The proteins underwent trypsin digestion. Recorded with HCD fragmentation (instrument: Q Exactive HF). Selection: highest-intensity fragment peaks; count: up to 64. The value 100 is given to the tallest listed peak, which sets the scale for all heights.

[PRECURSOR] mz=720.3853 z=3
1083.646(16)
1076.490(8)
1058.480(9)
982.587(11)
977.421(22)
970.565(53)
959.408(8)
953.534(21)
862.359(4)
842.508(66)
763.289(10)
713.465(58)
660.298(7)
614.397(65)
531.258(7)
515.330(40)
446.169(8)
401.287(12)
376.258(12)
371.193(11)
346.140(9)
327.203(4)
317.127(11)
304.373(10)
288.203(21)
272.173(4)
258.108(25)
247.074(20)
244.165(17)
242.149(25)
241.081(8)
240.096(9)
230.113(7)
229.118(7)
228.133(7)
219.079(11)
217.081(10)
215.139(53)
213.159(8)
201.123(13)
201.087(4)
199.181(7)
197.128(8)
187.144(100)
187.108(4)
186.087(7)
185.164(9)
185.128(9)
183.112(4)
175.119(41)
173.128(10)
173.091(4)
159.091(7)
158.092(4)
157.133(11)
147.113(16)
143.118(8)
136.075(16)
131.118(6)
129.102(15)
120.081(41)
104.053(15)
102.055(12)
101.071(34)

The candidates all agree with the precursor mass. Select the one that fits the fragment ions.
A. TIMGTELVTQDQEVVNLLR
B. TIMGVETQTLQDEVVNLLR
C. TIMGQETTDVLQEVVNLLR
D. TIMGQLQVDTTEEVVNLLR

TIMGQETTDVLQEVVNLLR, listed as C. Ion matches (b and y): 9 for A, 8 for B, 14 for C and 9 for D.

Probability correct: 99%
Peaks accounted for:
y1: 175.119
y2: 288.203
y3: 401.287
y4: 515.330
y5: 614.397
y6: 713.465
y7: 842.508
y8: 970.565
y9: 1083.646
b2: 215.139
b5: 531.258
b6: 660.298
b9: 977.421
b10: 1076.490
y1-17: 158.092
y8-17: 953.534
b2-18: 197.128
b9-18: 959.408
b10-18: 1058.480
a2: 187.144
internal-VL-28: 185.164
internal-GQ: 186.087
internal-EV-28: 201.123
internal-VL: 213.159
internal-TD: 217.081
internal-NL: 228.133
internal-EV: 229.118
internal-QE-28: 230.113
internal-QE-18: 240.096
internal-LQ: 242.149
internal-QE: 258.108
internal-MGQ: 317.127
internal-VNL: 327.203
internal-LQE: 371.193
internal-MGQE: 446.169
imm Q: 101.071
imm E: 102.055
imm M: 104.053